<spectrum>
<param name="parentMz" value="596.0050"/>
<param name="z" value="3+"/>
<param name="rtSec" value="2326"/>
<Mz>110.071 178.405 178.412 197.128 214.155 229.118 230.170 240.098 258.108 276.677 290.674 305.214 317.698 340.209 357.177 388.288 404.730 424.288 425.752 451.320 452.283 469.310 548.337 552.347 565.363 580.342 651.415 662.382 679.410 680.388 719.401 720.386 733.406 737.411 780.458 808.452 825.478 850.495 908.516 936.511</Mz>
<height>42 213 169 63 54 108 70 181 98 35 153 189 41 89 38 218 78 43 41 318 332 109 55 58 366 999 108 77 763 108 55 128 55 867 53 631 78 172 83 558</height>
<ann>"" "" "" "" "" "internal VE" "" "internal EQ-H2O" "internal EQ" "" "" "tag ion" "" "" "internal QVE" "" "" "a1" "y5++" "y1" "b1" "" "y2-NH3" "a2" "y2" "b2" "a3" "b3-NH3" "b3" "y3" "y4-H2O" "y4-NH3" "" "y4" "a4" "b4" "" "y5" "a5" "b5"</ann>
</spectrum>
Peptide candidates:
  [TMTpro]-FQVEQIGDNK[TMTpro] - confident
PTMs: a TMTpro tag on the N-terminus and a TMTpro tag on K10; Formula: C67[13C]14H130N16[15N]4O24; Cleavages seen: 9 of 9; Source protein: Dystonin (DST, Q03001); Neutral mass: 1784.993 Da

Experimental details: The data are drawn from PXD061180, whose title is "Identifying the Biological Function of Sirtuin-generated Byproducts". The sample material stems from Homo sapiens. Recorded for this sample: strain: HCT116; material: cell lysate; extract: soluble fraction after 48-58 °C heat gradient; multiplexed treatments: water control, O-acetyl-ADP-ribose, ADP-ribose, nicotinamide, NAD, AMP (1 mM each). The digesting enzyme was trypsin. Measured on Orbitrap Fusion Lumos (HCD).